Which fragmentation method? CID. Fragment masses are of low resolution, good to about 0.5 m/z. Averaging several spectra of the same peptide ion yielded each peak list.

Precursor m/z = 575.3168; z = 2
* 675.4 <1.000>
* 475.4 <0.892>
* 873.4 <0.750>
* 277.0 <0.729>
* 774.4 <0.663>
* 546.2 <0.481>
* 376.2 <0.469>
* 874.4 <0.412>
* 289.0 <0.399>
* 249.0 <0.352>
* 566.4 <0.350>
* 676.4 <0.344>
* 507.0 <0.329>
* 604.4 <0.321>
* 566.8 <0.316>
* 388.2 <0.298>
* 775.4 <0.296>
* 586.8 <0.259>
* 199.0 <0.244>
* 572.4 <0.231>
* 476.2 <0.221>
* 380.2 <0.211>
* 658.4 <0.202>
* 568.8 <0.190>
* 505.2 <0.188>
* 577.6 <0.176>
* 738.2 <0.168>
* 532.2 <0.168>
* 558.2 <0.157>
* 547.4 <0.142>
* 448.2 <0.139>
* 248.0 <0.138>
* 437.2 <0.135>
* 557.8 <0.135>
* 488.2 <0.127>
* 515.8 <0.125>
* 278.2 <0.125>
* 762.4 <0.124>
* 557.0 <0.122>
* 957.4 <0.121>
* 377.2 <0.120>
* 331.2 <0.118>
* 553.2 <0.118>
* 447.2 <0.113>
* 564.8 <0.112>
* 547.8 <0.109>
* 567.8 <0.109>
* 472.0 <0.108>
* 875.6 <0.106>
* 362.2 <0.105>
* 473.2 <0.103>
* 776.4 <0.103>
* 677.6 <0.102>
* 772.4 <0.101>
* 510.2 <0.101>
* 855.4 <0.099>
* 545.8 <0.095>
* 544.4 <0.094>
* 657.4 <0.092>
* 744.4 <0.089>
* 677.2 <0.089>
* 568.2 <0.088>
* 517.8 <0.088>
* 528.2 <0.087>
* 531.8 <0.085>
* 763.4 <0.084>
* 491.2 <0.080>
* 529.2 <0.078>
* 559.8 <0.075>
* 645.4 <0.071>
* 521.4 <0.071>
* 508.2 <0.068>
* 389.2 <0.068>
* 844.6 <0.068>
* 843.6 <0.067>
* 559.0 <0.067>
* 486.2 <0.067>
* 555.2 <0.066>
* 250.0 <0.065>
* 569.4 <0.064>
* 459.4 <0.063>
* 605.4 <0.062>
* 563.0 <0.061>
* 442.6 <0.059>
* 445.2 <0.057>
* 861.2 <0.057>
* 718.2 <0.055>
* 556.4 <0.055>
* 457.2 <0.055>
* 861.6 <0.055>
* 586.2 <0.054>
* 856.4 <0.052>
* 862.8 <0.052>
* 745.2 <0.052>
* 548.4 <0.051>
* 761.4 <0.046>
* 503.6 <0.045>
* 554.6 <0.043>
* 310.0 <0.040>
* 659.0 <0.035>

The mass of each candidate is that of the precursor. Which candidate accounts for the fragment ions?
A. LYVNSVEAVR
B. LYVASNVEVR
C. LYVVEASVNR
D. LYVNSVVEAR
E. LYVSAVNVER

C fits best.

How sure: very strong, 99%
Annotation:
675.4 → y6 or b6
475.4 → b4 or y4
873.4 → y8
277.0 → b2
774.4 → y7
546.2 → y5
376.2 → b3
874.4 → y8 13C
289.0 → y2
249.0 → a2
566.4 → precursor-H2O++
604.4 → b5
388.2 → y3
775.4 → y7 13C
762.4 → b7
957.4 → b9-H2O
377.2 → b3 13C
447.2 → a4
657.4 → b6-H2O or y6-H2O
744.4 → b7-H2O
389.2 → y3 13C
605.4 → b5 13C
861.6 → b8
586.2 → b5-H2O